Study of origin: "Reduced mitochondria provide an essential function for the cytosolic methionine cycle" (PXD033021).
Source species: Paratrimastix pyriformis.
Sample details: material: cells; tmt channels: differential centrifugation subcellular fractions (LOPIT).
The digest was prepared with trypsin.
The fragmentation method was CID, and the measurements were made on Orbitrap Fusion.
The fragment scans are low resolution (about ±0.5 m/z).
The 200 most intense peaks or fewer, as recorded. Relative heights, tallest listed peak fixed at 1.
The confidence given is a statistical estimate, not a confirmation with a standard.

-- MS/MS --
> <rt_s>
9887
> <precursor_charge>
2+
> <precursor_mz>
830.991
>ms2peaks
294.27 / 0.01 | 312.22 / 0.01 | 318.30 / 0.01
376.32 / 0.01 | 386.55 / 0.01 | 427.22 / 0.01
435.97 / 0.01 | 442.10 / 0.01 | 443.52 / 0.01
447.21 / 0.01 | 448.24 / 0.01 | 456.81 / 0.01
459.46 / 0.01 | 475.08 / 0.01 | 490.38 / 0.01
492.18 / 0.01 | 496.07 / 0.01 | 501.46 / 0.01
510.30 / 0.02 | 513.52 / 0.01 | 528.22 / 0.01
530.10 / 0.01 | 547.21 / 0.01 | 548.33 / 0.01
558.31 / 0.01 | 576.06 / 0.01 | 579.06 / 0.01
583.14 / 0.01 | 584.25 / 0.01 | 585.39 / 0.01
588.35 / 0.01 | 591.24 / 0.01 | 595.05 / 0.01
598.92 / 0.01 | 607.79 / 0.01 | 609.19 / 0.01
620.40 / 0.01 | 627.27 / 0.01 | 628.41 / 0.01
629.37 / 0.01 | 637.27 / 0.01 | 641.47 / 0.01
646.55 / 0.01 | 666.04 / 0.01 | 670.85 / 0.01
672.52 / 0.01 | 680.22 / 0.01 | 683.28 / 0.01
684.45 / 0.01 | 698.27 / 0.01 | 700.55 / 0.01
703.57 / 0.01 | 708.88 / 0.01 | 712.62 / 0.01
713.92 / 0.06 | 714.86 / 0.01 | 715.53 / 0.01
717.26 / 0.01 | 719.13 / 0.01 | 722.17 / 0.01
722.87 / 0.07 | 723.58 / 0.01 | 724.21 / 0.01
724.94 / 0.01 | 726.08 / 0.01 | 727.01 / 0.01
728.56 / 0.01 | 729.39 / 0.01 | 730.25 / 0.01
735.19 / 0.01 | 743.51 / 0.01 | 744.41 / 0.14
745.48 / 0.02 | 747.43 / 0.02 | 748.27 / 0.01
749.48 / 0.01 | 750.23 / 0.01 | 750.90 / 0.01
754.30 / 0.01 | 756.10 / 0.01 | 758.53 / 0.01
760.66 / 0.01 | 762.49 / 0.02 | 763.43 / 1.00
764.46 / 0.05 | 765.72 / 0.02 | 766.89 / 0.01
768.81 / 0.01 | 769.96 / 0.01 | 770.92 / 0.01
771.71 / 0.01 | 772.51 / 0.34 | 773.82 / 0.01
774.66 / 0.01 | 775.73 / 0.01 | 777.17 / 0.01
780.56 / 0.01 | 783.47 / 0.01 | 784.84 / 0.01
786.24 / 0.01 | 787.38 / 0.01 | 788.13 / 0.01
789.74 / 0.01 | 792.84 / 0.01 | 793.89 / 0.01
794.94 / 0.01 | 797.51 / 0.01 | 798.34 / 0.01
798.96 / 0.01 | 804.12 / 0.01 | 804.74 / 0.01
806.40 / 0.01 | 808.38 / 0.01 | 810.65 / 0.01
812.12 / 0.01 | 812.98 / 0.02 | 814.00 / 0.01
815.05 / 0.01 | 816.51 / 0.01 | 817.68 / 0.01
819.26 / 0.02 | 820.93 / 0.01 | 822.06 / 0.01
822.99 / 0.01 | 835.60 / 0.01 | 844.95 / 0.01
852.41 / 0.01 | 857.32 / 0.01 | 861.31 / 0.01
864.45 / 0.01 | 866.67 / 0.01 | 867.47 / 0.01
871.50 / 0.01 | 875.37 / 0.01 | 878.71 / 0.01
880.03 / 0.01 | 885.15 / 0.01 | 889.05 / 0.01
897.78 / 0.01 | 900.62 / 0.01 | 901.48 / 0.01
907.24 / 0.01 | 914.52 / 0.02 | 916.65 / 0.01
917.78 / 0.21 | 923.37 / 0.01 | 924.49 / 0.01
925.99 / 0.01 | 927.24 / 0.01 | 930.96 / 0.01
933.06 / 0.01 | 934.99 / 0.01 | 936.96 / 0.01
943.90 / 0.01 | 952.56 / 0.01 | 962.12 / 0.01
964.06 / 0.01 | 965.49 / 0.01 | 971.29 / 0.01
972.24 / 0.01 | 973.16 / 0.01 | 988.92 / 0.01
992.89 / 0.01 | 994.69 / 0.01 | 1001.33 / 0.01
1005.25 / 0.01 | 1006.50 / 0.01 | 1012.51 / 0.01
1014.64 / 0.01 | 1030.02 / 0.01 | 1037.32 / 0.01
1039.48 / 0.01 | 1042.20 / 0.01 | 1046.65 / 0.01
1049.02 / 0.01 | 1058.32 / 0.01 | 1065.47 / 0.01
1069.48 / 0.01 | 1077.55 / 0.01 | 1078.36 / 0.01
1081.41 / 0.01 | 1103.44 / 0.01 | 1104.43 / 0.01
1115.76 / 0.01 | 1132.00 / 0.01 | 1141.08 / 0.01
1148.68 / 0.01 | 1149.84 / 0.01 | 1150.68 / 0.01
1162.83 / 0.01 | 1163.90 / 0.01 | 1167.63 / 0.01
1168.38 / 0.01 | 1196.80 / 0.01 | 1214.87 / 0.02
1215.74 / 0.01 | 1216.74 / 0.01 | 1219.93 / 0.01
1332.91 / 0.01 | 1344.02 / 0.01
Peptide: [TMT6plex]-VLAAYGIPTVETVV (90%)
Elemental formula: C75[13C]4H130N15[15N]O22
Monoisotopic mass: 1659.9650 Da
Protein: Acetyl-CoA synthetase (PAPYR_6378, A0ABQ8UIG0)
Neutral mass: 1659.967 Da
Termini: one end was not made by the enzyme
Order taken from the database: V1-Y5, G6-I7, P8-V14
Assignments: 744.41 is y7; 745.48 is y7 M+1; 747.43 is b5; 748.27 is b5 M+1; 917.78 is b7